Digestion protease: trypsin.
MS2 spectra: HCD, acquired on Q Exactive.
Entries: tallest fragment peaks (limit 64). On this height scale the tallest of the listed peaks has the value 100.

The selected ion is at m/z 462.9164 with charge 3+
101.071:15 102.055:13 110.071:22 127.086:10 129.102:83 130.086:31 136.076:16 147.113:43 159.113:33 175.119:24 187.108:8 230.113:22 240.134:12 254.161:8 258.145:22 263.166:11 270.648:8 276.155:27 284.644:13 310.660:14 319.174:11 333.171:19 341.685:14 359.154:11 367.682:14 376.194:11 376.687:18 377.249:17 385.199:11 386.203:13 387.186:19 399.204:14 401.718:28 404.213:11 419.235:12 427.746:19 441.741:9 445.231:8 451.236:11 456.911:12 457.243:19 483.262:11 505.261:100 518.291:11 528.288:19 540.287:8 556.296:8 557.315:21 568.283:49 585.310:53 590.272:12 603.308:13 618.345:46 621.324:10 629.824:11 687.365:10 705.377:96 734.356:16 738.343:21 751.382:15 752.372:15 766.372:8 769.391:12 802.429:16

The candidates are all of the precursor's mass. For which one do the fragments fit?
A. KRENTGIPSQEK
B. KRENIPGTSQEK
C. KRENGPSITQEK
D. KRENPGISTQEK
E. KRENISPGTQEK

Candidate C.

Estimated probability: 99%
Fragment ions:
m/z 147.113: y1
m/z 276.155: y2
m/z 404.213: y3
m/z 505.261: y4
m/z 618.345: y5
m/z 705.377: y6
m/z 802.429: y7
m/z 401.718: y7^2
m/z 629.824: y11^2
m/z 528.288: b4
m/z 585.310: b5
m/z 341.685: b6^2
m/z 769.391: b7
m/z 385.199: b7^2
m/z 441.741: b8^2
m/z 556.296: b10^2
m/z 129.102: y1-H2O
m/z 130.086: y1-NH3
m/z 258.145: y2-H2O
m/z 386.203: y3-H2O
m/z 387.186: y3-NH3
m/z 687.365: y6-H2O
m/z 568.283: b5-NH3
m/z 284.644: b5-NH3^2
m/z 333.171: b6-NH3^2
m/z 751.382: b7-H2O
m/z 752.372: b7-NH3
m/z 376.194: b7-H2O^2
m/z 376.687: b7-NH3^2
m/z 483.262: b9-H2O^2
m/z 557.315: a5
m/z 456.911: precursor-H2O^3
m/z 457.243: precursor-NH3^3
m/z 230.113: int TQ
m/z 359.154: int TQE
m/z 101.071: imm(Q)
m/z 102.055: imm(E)